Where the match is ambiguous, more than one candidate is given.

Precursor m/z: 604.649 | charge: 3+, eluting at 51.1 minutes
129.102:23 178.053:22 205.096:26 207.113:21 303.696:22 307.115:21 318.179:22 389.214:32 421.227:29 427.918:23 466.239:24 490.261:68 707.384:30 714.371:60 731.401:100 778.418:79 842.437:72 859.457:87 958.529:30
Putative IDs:
  FSFAGSSGLVQQLTNGAK: fairly confident, 90%
Elemental formula: C80H126N22O26 | Calculated mass: 1810.9214 Da | Bonds covered: 5 of 17 | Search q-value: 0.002 | Protein match: Molybdate ABC transporter periplasmic protein (RAM_43695, A0A9R0P6G8) | Protein positions: 78-95 | Organism: Amycolatopsis mediterranei | Neutral mass: 1810.925 Da
Labelled peaks:
129.10	y1-H2O+
207.11	a2+
389.21	y4+
421.23	y8-H2O++
490.26	y5+
714.37	y7-NH3+
731.40	y7+
842.44	y8-NH3+
859.46	y8+
958.53	y9+

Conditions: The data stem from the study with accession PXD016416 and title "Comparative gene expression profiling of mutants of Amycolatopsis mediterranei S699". Organism: Amycolatopsis mediterranei S699. Experimental condition: material: cells. enzyme=trypsin. Measured on Q Exactive.